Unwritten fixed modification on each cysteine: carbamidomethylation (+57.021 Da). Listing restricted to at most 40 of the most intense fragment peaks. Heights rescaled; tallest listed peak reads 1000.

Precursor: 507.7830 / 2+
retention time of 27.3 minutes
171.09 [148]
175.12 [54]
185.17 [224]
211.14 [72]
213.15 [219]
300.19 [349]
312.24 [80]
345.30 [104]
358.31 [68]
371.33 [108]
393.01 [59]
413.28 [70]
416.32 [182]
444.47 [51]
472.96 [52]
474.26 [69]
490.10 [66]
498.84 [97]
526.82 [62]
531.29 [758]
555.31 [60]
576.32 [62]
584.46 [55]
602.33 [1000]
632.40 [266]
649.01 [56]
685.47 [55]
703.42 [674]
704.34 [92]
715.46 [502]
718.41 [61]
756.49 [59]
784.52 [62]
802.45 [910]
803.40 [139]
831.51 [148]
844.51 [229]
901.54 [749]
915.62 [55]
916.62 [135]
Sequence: LGELAGEVAR
Confidence in the match: very high
Chemical formula: C43H75N13O15
Matched intensity: 51%
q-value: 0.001
Stretches of unproven order: V8-A9
Fragment annotation: 171.09 = b2, 175.12 = y1, 300.19 = b3, 345.30 = y3, 358.31 = y7(2+), 413.28 = b4, 474.26 = y4, 498.84 = precursor-H2O(2+), 531.29 = y5, 584.46 = y6-H2O, 602.33 = y6, 715.46 = y7, 844.51 = y8, 901.54 = y9

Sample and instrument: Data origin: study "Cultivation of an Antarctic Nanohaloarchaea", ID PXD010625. Experimental condition: run type: fraction series; organism: Candidatus Nanohaloarchaeum antarcticus with Halorubrum lacusprofundi (enrichment co-culture); material: cells (whole cell protein extract); extract: SDS-PAGE gel slice, in-gel trypsin digest; fraction: gel slice below 52 kDa. The enzyme used for digestion was trypsin. The mass spectrometer was Orbitrap Fusion Lumos. Fragments were measured at unit resolution, so match them within 0.5 m/z.